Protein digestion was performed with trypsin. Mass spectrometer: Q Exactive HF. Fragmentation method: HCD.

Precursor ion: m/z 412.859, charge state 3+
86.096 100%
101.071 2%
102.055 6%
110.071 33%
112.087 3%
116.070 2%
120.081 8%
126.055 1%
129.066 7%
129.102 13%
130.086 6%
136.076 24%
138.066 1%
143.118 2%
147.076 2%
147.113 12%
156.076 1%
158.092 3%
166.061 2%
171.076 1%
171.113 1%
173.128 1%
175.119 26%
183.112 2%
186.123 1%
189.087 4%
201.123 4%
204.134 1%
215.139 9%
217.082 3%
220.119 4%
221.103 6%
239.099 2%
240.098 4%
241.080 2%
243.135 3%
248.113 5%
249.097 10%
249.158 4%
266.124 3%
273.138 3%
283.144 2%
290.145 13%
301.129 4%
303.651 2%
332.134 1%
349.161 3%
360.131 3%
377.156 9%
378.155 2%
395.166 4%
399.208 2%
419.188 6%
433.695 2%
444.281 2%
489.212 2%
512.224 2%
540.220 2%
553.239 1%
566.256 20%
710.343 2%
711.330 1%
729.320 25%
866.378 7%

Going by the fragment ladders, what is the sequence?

The neutral mass of the precursor (m/z 412.859, 3+) is 1235.555 Da.

y series, C-terminal residue first, counted from water plus a proton (19.018):
y1 175.119: +156.101 = R
y2 290.145: +115.026 = D
y3 419.188: +129.043 = E
y4 566.256: +147.068 = F
y5 729.320: +163.064 = Y
y6 866.378: +137.058 = H
From the last y ion up to MH+: 370.18 = unidentified residues

Combined: [370.18 Da]HYFEDR. These steps give only the mass of each gap.

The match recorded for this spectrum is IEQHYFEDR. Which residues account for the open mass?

The gap of 370.18 is IEQ, calculated 370.185.
Total: 1235.557 Da calculated, 1235.555 Da from the precursor.

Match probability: 99%
Annotation: 86.096 immonium L/I, 101.071 immonium Q, 102.055 immonium E, 110.071 immonium H, 112.087 immonium R-NH3, 120.081 immonium F, 136.076 immonium Y, 158.092 y1-NH3, 175.119 y1, 215.139 a2, 243.135 b2, 266.124 int(QH), 290.145 y2, 301.129 int(HY), 377.156 int(EQH-H2O), 395.166 int(EQH), 419.188 y3, 433.695 y6^2+, 489.212 y7-NH3^2+, 553.239 y8-H2O^2+, 566.256 y4, 729.320 y5, 866.378 y6